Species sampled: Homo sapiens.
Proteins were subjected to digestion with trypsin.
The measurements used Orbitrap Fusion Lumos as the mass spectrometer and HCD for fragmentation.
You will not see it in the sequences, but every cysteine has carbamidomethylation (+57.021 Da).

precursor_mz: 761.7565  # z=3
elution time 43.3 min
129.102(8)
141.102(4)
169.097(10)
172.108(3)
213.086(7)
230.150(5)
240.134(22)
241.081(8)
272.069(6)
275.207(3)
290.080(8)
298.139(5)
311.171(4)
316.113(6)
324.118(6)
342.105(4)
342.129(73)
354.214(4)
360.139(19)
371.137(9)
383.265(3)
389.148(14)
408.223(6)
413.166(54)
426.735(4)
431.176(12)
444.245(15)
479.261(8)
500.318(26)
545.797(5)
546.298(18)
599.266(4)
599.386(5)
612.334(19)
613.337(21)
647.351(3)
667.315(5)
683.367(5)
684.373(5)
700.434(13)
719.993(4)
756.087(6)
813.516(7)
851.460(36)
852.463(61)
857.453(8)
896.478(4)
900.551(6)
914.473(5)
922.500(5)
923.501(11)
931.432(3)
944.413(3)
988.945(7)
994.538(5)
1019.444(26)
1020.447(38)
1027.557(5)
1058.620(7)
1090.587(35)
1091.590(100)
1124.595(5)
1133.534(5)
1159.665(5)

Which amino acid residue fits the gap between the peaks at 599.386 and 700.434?
Gap: 101.048 | Match: threonine (T) | Residue mass: 101.048

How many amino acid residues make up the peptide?
22 residues in total.

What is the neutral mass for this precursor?
From (m/z − 1.00728) × 3 we get 2282.248 Da.

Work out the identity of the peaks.
129.102 [y1-H2O], 230.150 [b2], 275.207 [y2], 354.214 [int. PQK], 500.318 [y4], 599.266 [int. PGDVET], 599.386 [y5], 700.434 [y6], 813.516 [y7], 857.453 [y17²⁺], 896.478 [b9], 900.551 [y8], 914.473 [y18²⁺], 1027.557 [y20²⁺], 1058.620 [y10], 1124.595 [b11], 1159.665 [y11]

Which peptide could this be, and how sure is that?
1) TKLLNGPGDVETGTSITVPQKK, 0.99

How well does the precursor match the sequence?
Referenced to the computed m/z of 761.7567, the error is -0.2 ppm.

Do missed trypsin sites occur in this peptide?
The number of missed sites is 2: after K2 and K21.